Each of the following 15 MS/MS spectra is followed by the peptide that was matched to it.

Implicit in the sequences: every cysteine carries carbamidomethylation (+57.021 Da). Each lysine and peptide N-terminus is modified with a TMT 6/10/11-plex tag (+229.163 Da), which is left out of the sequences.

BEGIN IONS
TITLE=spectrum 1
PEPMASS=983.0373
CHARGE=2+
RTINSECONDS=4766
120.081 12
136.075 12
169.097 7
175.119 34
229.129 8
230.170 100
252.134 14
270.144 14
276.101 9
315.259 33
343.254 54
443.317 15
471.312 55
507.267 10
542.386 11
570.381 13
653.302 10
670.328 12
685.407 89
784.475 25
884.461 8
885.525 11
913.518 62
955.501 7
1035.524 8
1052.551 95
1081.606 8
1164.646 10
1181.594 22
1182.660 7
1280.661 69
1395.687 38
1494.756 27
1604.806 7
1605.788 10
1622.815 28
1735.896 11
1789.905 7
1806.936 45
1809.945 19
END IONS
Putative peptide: LQVDVEPATIYGGFAR
ID confidence: very strong, 99%
Next best: none found
Formula: C87[13C]4H142N21[15N]O26
Monoisotopic mass: 1964.0570 Da
Share of listed intensity explained: 91%
Stretches of unproven order: G12-A15
Fragment matches: {"120.081": "F immonium", "136.075": "Y immonium", "169.097": "int PA", "175.119": "y1+", "229.129": "y2-NH3+", "230.170": "intact tag", "252.134": "int PAT-H2O", "270.144": "int PAT", "315.259": "a1+", "343.254": "b1+", "443.317": "a2+", "471.312": "b2+", "507.267": "y5+", "542.386": "a3+", "570.381": "b3+", "653.302": "y6-NH3+", "670.328": "y6+", "685.407": "b4+", "784.475": "b5+", "884.461": "y8+", "885.525": "a6+", "913.518": "b6+", "955.501": "y9+", "1035.524": "y10-NH3+", "1052.551": "y10+", "1081.606": "b8+", "1164.646": "b9-H2O+", "1181.594": "y11+", "1182.660": "b9+", "1280.661": "y12+", "1395.687": "y13+", "1494.756": "y14+", "1604.806": "y15-H2O+", "1605.788": "y15-NH3+", "1622.815": "y15+"}

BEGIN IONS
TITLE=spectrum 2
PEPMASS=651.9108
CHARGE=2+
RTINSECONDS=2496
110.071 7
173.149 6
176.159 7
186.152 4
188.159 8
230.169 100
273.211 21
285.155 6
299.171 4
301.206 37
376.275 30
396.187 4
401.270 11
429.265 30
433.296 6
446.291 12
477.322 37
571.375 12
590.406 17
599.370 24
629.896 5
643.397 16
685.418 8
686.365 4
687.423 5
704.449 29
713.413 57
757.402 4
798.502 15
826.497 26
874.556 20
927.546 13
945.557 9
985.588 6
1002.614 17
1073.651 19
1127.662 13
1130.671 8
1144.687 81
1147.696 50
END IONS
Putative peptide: AQVANLTK
ID confidence: very strong, 99%
Next best: none found
Formula: C52[13C]8H105N13[15N]2O16
Monoisotopic mass: 1301.8073 Da
Share of listed intensity explained: 69%
Stretches of unproven order: V3-A4
Fragment matches: {"230.169": "intact tag", "273.211": "a1+", "285.155": "int VAN", "299.171": "int QVA", "301.206": "b1+", "376.275": "y1+", "401.270": "a2+", "429.265": "b2+", "477.322": "y2+", "571.375": "a4+", "590.406": "y3+", "599.370": "b4+", "643.397": "precursor-NH3++", "685.418": "a5+", "687.423": "y4-NH3+", "704.449": "y4+", "713.413": "b5+", "798.502": "a6+", "826.497": "b6+", "874.556": "y6+", "927.546": "b7+", "985.588": "y7-NH3+", "1002.614": "y7+"}

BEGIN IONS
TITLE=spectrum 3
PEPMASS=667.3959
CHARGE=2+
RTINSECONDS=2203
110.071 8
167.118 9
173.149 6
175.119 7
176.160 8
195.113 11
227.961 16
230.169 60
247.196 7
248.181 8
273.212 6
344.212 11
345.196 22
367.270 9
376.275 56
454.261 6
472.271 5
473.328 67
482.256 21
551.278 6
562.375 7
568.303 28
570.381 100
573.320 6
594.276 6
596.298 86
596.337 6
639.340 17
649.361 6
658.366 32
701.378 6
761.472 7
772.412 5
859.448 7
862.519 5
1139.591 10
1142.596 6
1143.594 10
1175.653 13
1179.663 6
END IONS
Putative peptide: NQTGAASVK
ID confidence: very strong, 99%
Next best: none found
Formula: C51[13C]8H102N14[15N]2O18
Monoisotopic mass: 1332.7767 Da
Share of listed intensity explained: 25%
Stretches of unproven order: G4-A5
Fragment matches: {"230.169": "intact tag", "344.212": "b1+", "376.275": "y1+", "454.261": "b2-H2O+", "472.271": "b2+", "562.375": "y3+", "573.320": "b3+", "701.378": "b5+", "761.472": "y6+", "772.412": "b6+", "859.448": "b7+", "862.519": "y7+"}

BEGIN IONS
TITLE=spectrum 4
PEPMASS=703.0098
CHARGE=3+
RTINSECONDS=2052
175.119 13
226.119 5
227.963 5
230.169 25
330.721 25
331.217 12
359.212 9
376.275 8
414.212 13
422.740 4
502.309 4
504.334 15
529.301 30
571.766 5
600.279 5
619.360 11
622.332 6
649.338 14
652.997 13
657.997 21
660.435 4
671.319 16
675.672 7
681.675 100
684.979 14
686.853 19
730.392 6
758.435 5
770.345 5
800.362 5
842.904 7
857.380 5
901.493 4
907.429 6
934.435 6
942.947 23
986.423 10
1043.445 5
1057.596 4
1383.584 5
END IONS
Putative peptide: EM[Oxidation]NDEGEGPQDQKR
ID confidence: strong, 90%
Next best: none found
Formula: C79[13C]8H141N23[15N]2O33S
Monoisotopic mass: 2106.0053 Da
Share of listed intensity explained: 60%
Stretches of unproven order: M2-D4, G6-E7, G8-D11, Q12-K13
Fragment matches: {"175.119": "y1+", "230.169": "intact tag", "330.721": "y3++", "331.217": "a1+", "359.212": "b1+", "529.301": "y7++", "622.332": "y9++", "660.435": "y3+", "671.319": "b4-CH4SO+", "681.675": "precursor-CH4SO+++", "686.853": "y10++", "758.435": "y4-NH3+", "800.362": "b5-CH4SO+", "857.380": "b6-CH4SO+", "986.423": "b7-CH4SO+", "1043.445": "b8-CH4SO+", "1057.596": "y7+", "1383.584": "b11-CH4SO+"}

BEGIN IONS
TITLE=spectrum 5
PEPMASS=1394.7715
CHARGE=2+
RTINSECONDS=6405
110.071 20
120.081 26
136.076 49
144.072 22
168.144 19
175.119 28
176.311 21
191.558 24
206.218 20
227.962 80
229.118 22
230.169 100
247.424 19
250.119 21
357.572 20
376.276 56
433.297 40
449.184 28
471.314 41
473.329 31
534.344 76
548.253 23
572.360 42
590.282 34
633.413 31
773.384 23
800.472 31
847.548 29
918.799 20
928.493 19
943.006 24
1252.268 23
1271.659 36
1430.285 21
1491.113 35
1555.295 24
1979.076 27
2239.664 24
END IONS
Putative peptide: IQTVENELDQTQEALTLVTGK
ID confidence: strong, 90%
Next best: none found
Formula: C115[13C]8H208N28[15N]2O42
Monoisotopic mass: 2787.5271 Da
Share of listed intensity explained: 39%
Stretches of unproven order: I1-Q2, V4-E5, N6-D9, Q10-L15, T16-L17
Fragment matches: {"230.169": "intact tag", "376.276": "y1+", "433.297": "y2+", "471.314": "b2+", "534.344": "y3+", "572.360": "b3+", "633.413": "y4+", "800.472": "b5+", "847.548": "y6+", "1271.659": "b9+"}

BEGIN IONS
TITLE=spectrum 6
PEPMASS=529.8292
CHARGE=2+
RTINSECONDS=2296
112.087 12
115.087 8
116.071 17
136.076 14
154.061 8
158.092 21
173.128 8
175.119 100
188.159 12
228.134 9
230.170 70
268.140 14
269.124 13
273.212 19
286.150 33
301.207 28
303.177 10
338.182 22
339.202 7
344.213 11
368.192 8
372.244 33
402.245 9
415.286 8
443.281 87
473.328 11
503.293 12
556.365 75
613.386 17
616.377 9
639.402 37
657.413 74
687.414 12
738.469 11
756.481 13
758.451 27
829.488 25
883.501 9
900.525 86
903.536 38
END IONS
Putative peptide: AAAITVQR
ID confidence: very strong, 99%
Next best: none found
Formula: C43[13C]4H84N13[15N]O13
Monoisotopic mass: 1057.6447 Da
Share of listed intensity explained: 69%
Stretches of unproven order: none
Fragment matches: {"112.087": "R-NH3 immonium", "158.092": "y1-NH3+", "175.119": "y1+", "228.134": "int VQ", "230.170": "intact tag", "273.212": "a1+", "286.150": "y2-NH3+", "301.207": "b1+", "303.177": "y2+", "344.213": "y6++", "372.244": "b2+", "402.245": "y3+", "415.286": "a3+", "443.281": "b3+", "503.293": "y4+", "556.365": "b4+", "616.377": "y5+", "639.402": "b5-H2O+", "657.413": "b5+", "687.414": "y6+", "738.469": "b6-H2O+", "756.481": "b6+", "758.451": "y7+"}

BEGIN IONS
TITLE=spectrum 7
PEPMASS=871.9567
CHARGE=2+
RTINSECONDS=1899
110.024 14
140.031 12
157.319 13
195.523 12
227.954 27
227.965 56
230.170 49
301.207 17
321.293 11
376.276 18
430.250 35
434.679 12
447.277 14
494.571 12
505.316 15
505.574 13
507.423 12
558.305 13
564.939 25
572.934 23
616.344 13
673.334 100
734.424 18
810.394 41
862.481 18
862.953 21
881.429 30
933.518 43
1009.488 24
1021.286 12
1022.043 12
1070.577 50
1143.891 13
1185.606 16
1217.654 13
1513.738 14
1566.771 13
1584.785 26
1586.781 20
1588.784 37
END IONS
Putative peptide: AEQDHAQTQEK
ID confidence: very strong, 99%
Next best: none found
Formula: C67[13C]8H121N19[15N]2O26
Monoisotopic mass: 1741.9001 Da
Share of listed intensity explained: 56%
Stretches of unproven order: T8-Q9
Fragment matches: {"230.170": "intact tag", "301.207": "b1+", "376.276": "y1+", "430.250": "b2+", "505.316": "y2+", "558.305": "b3+", "616.344": "y3-NH3+", "673.334": "b4+", "734.424": "y4+", "810.394": "b5+", "862.481": "y5+", "862.953": "precursor-H2O++", "881.429": "b6+", "933.518": "y6+", "1009.488": "b7+", "1070.577": "y7+", "1185.606": "y8+"}

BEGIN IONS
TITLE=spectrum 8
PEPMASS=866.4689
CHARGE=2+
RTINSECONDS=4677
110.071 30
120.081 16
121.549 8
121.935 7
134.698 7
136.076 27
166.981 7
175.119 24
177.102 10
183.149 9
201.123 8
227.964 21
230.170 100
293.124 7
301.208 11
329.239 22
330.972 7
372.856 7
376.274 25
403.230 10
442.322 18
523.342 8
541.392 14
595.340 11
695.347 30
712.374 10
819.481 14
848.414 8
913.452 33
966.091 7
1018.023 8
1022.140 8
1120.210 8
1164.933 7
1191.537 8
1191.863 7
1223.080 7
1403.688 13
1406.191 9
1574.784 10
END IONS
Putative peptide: VLVYDFQYNSVR
ID confidence: strong, 90%
Next best: none found
Formula: C78[13C]4H123N18[15N]O22
Monoisotopic mass: 1730.9195 Da
Share of listed intensity explained: 48%
Stretches of unproven order: Y4-D5, F6-V11
Fragment matches: {"120.081": "F immonium", "136.076": "Y immonium", "175.119": "y1+", "230.170": "intact tag", "329.239": "b1+", "442.322": "b2+", "541.392": "b3+", "819.481": "b5+", "913.452": "y7+", "1191.537": "y9+", "1403.688": "y11+"}

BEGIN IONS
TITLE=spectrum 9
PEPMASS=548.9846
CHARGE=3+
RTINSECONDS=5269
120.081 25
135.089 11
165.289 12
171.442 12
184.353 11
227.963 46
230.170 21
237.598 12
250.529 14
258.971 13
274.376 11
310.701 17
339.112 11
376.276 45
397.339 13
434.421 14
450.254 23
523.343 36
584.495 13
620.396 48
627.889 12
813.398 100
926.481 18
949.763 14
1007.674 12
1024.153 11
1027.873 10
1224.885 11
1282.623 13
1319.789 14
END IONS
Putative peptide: GYFTDLVPFK
ID confidence: very strong, 99%
Next best: none found
Formula: C75[13C]8H123N13[15N]2O19
Monoisotopic mass: 1643.9329 Da
Share of listed intensity explained: 54%
Stretches of unproven order: G1-Y2, F3-D5
Fragment matches: {"120.081": "F immonium", "230.170": "intact tag", "310.701": "y3++", "376.276": "y1+", "450.254": "b2+", "523.343": "y2+", "620.396": "y3+", "813.398": "b5+", "926.481": "b6+"}

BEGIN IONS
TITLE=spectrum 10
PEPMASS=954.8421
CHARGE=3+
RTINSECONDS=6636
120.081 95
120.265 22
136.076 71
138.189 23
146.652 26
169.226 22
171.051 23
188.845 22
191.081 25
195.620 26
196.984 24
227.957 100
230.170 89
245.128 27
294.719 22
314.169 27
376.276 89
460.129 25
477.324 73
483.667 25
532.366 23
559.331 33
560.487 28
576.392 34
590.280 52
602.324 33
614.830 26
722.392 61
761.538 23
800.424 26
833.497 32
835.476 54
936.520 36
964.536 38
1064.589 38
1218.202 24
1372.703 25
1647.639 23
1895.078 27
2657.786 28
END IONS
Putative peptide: ITDYLTQYSGITAEIMEQVTK
ID confidence: very strong, 99%
Next best: none found
Formula: C122[13C]8H210N26[15N]2O41S
Monoisotopic mass: 2861.5138 Da
Share of listed intensity explained: 44%
Stretches of unproven order: I1-D3, Y8-I15, E17-Q18
Fragment matches: {"136.076": "Y immonium", "230.170": "intact tag", "314.169": "int AEI", "376.276": "y1+", "477.324": "y2+", "559.331": "b3+", "576.392": "y3+", "722.392": "b4+", "833.497": "y5+", "835.476": "b5+", "936.520": "b6+", "964.536": "y6+", "1064.589": "b7+"}

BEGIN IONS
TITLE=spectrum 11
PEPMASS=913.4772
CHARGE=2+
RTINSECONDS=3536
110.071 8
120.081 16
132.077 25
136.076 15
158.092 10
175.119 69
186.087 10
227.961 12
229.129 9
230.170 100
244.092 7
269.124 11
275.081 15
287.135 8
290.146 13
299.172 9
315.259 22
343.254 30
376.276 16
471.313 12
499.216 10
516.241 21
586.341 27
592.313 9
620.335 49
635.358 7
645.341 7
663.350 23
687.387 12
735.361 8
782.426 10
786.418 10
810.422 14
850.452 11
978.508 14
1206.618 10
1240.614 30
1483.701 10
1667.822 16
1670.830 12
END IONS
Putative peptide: LQDTYQLDTSSVAR
ID confidence: very strong, 99%
Next best: none found
Formula: C75[13C]4H129N20[15N]O28
Monoisotopic mass: 1824.9420 Da
Share of listed intensity explained: 62%
Stretches of unproven order: T9-A13
Fragment matches: {"136.076": "Y immonium", "158.092": "y1-NH3+", "175.119": "y1+", "229.129": "y2-NH3+", "230.170": "intact tag", "244.092": "int QD", "315.259": "a1+", "343.254": "b1+", "471.313": "b2+", "586.341": "b3+", "620.335": "y6+", "687.387": "b4+", "735.361": "y7+", "850.452": "b5+", "978.508": "b6+", "1206.618": "b8+", "1240.614": "y11+", "1483.701": "y13+"}

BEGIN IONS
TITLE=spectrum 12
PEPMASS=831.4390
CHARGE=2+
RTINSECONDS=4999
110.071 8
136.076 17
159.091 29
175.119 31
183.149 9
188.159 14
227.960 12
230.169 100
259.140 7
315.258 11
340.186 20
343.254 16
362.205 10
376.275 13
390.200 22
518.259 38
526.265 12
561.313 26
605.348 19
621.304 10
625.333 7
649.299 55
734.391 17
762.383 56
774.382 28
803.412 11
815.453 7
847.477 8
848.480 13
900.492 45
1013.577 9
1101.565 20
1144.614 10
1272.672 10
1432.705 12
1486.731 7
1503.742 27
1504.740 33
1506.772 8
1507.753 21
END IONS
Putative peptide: CQMIPIEWVTR
ID confidence: very strong, 99%
Next best: none found
Formula: C71[13C]4H121N18[15N]O19S2
Monoisotopic mass: 1660.8632 Da
Share of listed intensity explained: 64%
Stretches of unproven order: P5-E7, W8-T10
Fragment matches: {"159.091": "W immonium", "175.119": "y1+", "230.169": "intact tag", "259.140": "y2-NH3+", "340.186": "int PIE", "362.205": "a1+", "390.200": "b1+", "518.259": "b2+", "526.265": "int PIEW", "561.313": "y4+", "621.304": "a3+", "625.333": "int PIEWV", "649.299": "b3+", "734.391": "a4+", "762.383": "b4+", "900.492": "y7+", "1013.577": "y8+", "1101.565": "b7+", "1144.614": "y9+", "1272.672": "y10+"}

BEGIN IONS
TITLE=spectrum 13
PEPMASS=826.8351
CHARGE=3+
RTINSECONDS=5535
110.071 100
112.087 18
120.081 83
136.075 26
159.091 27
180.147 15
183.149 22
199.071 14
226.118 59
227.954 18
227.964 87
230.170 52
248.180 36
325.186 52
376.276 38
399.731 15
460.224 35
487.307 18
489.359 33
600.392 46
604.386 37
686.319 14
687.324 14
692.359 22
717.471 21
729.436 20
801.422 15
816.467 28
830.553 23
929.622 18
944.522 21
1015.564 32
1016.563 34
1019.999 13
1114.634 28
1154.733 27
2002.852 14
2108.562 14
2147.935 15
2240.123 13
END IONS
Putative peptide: GVTLESQAVPIPQVLIDIK
ID confidence: very strong, 99%
Next best: none found
Formula: C108[13C]8H198N24[15N]2O32
Monoisotopic mass: 2477.4875 Da
Share of listed intensity explained: 43%
Stretches of unproven order: G1-T3, P10-I11, P12-Q13
Fragment matches: {"230.170": "intact tag", "325.186": "int PQV", "376.276": "y1+", "487.307": "b3+", "489.359": "y2+", "600.392": "b4+", "604.386": "y3+", "717.471": "y4+", "729.436": "b5+", "816.467": "b6+", "830.553": "y5+", "929.622": "y6+", "944.522": "b7+", "1015.564": "b8+", "1016.563": "b8+ 13C", "1114.634": "b9+", "1154.733": "y8+"}

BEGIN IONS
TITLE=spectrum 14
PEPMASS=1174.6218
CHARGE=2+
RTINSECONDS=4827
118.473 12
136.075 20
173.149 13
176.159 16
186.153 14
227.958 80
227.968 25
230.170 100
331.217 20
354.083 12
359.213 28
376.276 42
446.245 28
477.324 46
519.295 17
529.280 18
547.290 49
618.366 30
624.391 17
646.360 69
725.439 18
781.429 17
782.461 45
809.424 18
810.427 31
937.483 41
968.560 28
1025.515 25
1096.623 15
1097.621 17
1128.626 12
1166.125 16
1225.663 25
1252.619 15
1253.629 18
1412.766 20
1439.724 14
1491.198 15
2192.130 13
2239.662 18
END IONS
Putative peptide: ESTVYQSVEQSVGTFTK
ID confidence: very strong, 99%
Next best: none found
Formula: C98[13C]8H168N22[15N]2O35
Monoisotopic mass: 2347.2313 Da
Share of listed intensity explained: 69%
Stretches of unproven order: S7-V8, S11-V12
Fragment matches: {"136.075": "Y immonium", "230.170": "intact tag", "331.217": "a1+", "359.213": "b1+", "376.276": "y1+", "446.245": "b2+", "477.324": "y2+", "519.295": "a3+", "529.280": "b3-H2O+", "547.290": "b3+", "618.366": "a4+", "624.391": "y3+", "646.360": "b4+", "725.439": "y4+", "781.429": "a5+", "782.461": "y5+", "809.424": "b5+", "937.483": "b6+", "968.560": "y7+", "1096.623": "y8+", "1097.621": "y8+ 13C", "1225.663": "y9+", "1252.619": "b9+", "1253.629": "b9+ 13C"}

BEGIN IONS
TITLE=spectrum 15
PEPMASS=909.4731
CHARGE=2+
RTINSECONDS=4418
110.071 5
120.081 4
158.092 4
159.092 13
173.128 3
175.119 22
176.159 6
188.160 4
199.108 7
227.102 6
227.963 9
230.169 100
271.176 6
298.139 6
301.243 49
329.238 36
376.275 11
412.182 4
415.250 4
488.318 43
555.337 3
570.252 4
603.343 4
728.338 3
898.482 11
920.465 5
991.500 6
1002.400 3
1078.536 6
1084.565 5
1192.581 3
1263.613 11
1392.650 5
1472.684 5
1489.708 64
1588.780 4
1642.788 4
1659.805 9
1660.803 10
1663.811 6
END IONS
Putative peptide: VPEANSAWMDTVIR
ID confidence: very strong, 99%
Next best: none found
Formula: C77[13C]4H129N20[15N]O24S
Monoisotopic mass: 1816.9345 Da
Share of listed intensity explained: 83%
Stretches of unproven order: T11-I13
Fragment matches: {"158.092": "y1-NH3+", "159.092": "W immonium", "175.119": "y1+", "199.108": "int PE-CO", "227.102": "int PE", "230.169": "intact tag", "271.176": "y2-NH3+", "298.139": "int PEA", "301.243": "a1+", "329.238": "b1+", "412.182": "int PEAN", "488.318": "y4+", "555.337": "b3+", "570.252": "int PEANSA", "603.343": "y5+", "898.482": "b7+", "920.465": "y7+", "991.500": "y8+", "1078.536": "y9+", "1084.565": "b8+", "1192.581": "y10+", "1263.613": "y11+", "1392.650": "y12+", "1472.684": "y13-NH3+", "1489.708": "y13+"}

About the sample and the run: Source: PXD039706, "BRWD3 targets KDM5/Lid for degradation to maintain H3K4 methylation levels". The sample was taken from Drosophila melanogaster. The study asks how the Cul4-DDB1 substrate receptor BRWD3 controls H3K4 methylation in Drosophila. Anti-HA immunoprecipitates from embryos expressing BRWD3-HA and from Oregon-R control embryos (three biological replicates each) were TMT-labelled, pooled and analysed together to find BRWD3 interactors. Experimental condition: material: embryos; time: 18-24 h after egg laying; extract: anti-HA immunoprecipitation; mixed conditions: BRWD3-HA IP and Oregon-R control IP, 3 replicates each. The peptides come from proteins digested with trypsin. The instrument in this experiment was Orbitrap Fusion; ions were fragmented by HCD.